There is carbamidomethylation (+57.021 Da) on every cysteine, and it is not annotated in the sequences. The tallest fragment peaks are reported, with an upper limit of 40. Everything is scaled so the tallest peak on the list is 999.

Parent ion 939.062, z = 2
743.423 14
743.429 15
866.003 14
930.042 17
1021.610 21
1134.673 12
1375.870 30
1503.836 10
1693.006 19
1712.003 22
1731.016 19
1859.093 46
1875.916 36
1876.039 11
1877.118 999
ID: AISTEKLINGTYIVKVK
Posterior probability: 90%
PTMs: none | Formula: C86H149N21O25 | Intensity explained: 91% | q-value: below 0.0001 | Protein: T9SS C-terminal target domain-containing protein (D1632_13320, A0A3M7L755) | Residues: 836-852 | Organism: Chryseobacterium nematophagum | Precursor neutral mass: 1876.109 Da | Stretches of unproven order: A1-I2, S3-E5, K6-L7, N9-V14, K15-V16
Fragment annotation: 743.423 (b14-H2O^2); 743.429 (b7); 866.003 (b16^2); 930.042 (prec-H2O^2); 1021.610 (y9); 1134.673 (y10); 1375.870 (y12); 1503.836 (b14); 1693.006 (y15); 1731.016 (b16); 1877.118 (prec)

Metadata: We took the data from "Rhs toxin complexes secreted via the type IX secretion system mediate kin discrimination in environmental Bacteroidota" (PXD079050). Sample: Chryseobacterium nematophagum. Experimental condition: material: culture supernatant (secreted proteins); genotype: wild type; time: overnight culture; extract: TCA precipitation. Protease used: trypsin. The mass spectrometer was timsTOF HT.